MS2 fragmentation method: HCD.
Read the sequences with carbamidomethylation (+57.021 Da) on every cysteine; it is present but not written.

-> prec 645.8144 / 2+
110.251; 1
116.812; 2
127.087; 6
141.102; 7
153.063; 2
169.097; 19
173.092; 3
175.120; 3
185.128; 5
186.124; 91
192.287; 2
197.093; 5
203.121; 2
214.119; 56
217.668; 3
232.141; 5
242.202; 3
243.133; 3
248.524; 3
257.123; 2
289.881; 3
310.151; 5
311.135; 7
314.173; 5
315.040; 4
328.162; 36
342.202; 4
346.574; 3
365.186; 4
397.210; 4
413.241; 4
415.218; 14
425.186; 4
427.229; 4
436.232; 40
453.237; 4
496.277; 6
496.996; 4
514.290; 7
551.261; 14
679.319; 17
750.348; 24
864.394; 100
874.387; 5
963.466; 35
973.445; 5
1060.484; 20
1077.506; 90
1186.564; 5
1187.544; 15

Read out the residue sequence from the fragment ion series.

Since the precursor at m/z 645.8144 has charge 2+, its neutral mass is 1289.614 Da.

y series, C-terminal residue first, counted from water plus a proton (19.018):
y1 175.120: +156.102 = R
y2 232.141: +57.021 = G
y4 436.232: +204.091 = a gap that may be F + G (this step gives no order)
y5 551.261: +115.029 = perhaps D
y6 679.319: +128.058 = Q
y7 750.348: +71.029 = A
y8 864.394: +114.046 = N
y9 963.466: +99.072 = V
y10 1077.506: +114.040 = N
The last y ion falls 213.12 short of MH+, which corresponds to a gap that may be G + R, or N + V (this step gives no order)

Take a proton (1.007) as the start and read the b series from the N-terminus:
b2 214.119: +213.112 = a gap that may be G + R, or N + V (this step gives no order)
b3 328.162: +114.043 = N
b4 427.229: +99.067 = V

Putting the steps together: [213.112 Da]NVNAQ[115.029 Da][204.091 Da]GR. This is not a full sequence.

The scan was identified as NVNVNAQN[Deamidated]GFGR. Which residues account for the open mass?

- NV: calculated 213.111, observed 213.112
- N[Deamidated]: calculated 115.027, observed 115.029
- GF: calculated 204.090, observed 204.091
The peptide's calculated mass is 1289.611 Da.

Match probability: 0.99
Peak identities:
175.120 y1
186.124 a2
197.093 b2-NH3
214.119 b2
232.141 y2
310.151 b3-H2O
311.135 b3-NH3
328.162 b3
427.229 b4
436.232 y4
551.261 y5
679.319 y6
750.348 y7
864.394 y8
963.466 y9
1060.484 y10-NH3
1077.506 y10